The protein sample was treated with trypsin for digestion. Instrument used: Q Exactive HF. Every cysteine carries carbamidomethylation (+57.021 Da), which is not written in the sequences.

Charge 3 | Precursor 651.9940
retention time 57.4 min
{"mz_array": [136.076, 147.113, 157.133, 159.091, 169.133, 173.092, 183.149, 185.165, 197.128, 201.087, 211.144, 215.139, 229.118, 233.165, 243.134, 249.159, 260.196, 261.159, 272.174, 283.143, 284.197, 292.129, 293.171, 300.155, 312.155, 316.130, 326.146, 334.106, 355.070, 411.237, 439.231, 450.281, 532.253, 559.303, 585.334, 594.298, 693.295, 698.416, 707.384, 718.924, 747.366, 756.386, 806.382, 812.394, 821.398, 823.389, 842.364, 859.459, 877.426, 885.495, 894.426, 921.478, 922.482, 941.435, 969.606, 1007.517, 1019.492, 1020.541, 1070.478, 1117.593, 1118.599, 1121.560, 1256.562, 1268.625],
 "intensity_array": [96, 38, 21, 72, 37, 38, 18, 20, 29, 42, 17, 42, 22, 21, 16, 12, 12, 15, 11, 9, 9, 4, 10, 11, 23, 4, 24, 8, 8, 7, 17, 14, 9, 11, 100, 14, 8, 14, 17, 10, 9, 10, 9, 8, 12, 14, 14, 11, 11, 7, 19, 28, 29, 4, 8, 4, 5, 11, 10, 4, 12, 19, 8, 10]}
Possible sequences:
#1 AELEGSVFNLAEEDFRK (0.90)
Modifications: none | Elemental formula: C86H132N22O30 | Bonds covered: 9 of 16 | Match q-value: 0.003 | Precursor neutral mass: 1952.960 Da | Order not fixed by the main ion series: A1-E2, L3-E4, G5-V7, E12-D14, F15-R16
Ion assignments: 147.113 [y(1)], 173.092 [a(2)], 201.087 [b(2)], 300.155 [internal LEG], 450.281 [y(3)], 747.366 [y(13)-H2O++], 756.386 [y(13)++], 806.382 [y(6)-NH3], 812.394 [y(14)-NH3++], 823.389 [y(6)], 877.426 [y(15)++], 894.426 [y(7)], 1007.517 [y(8)], 1121.560 [y(9)], 1268.625 [y(10)]